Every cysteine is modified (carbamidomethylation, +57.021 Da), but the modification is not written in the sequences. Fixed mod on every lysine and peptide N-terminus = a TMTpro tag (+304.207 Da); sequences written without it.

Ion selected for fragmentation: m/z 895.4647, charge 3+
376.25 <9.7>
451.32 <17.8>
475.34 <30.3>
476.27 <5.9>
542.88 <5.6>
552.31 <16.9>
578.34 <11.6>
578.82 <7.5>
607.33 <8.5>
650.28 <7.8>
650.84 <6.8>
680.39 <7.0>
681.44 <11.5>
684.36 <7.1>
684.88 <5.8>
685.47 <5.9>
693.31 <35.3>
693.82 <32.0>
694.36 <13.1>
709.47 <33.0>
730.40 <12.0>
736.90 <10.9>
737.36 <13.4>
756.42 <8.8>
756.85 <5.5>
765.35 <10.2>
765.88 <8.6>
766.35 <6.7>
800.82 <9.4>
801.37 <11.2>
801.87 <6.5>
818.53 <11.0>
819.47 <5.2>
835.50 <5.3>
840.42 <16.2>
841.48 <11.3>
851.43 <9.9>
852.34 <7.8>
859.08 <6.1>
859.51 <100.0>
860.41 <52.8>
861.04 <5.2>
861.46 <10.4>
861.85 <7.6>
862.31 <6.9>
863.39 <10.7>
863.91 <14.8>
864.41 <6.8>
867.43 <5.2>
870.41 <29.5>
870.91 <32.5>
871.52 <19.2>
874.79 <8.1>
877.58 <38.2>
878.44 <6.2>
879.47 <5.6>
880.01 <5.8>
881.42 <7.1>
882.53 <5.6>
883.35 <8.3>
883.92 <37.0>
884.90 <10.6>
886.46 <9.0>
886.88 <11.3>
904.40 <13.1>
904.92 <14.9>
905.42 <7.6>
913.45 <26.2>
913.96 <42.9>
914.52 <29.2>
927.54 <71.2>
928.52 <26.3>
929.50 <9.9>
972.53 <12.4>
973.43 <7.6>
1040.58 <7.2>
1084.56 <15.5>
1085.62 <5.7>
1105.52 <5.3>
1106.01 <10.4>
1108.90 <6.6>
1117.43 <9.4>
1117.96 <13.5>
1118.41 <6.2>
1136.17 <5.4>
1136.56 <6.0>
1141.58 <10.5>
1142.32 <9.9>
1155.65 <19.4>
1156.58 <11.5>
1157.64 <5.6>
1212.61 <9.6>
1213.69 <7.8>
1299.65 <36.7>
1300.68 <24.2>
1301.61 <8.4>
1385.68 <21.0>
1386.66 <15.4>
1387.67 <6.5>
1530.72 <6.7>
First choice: AVPSAEPQAGSPM[Oxidation]TLSCQTK
Confidence in the match: 0.99
Formula: C101[13C]14H192N26[15N]4O38S2
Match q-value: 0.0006
Protein: Fc receptor-like A (FCRLA, Q7L513)
Protein positions: 176-195
Taxon: Homo sapiens
Observed mass: 2683.372 Da
Fragment ions: 451.32: y1+ | 552.31: y2+ | 680.39: y3+ | 840.42: y4+ | 927.54: y5+ | 1040.58: y6+ | 1141.58: y7+ | 1385.68: y9+ | 693.31: y9++ | 737.36: y10++ | 765.35: y11++ | 801.37: y12++ | 913.45: y14++ | 1106.01: y18++ | 376.25: b1+ | 475.34: b2+ | 730.40: b5+ | 859.51: b6+ | 1084.56: b8+ | 1155.65: b9+ | 1212.61: b10+ | 607.33: b10++ | 1299.65: b11+ | 650.28: b11++ | 1117.43: b19++ | 756.42: y11-H2O++ | 904.40: y14-H2O++ | 870.41: b15-H2O++ | 476.27: b2+ isotope | 860.41: b6+ isotope | 928.52: y5+ isotope | 1085.62: b8+ isotope | 1156.58: b9+ isotope | 1213.69: b10+ isotope | 1300.68: b11+ isotope | 1386.66: y9+ isotope

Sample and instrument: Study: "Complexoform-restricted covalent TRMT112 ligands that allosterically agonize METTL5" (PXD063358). Taxonomy: Homo sapiens. Recorded for this sample: strain: Ramos; material: cells; extract: streptavidin enrichment of probe-labelled proteins (protein-directed ABPP); method: TMT multiplex, MS3, Orbitrap; multiplexed conditions: DMSO or competitors FWG-1A, FWG-1B, FWG-2A, FWG-2B (50 µM, 3 h) followed by alkyne probes FWG-3A, FWG-3B, FWG-4A, FWG-4B (10 µM, 1 h); fraction: 07. Digest: trypsin. The peptide ions were fragmented by CID. Fragment m/z values are accurate only to about 0.5.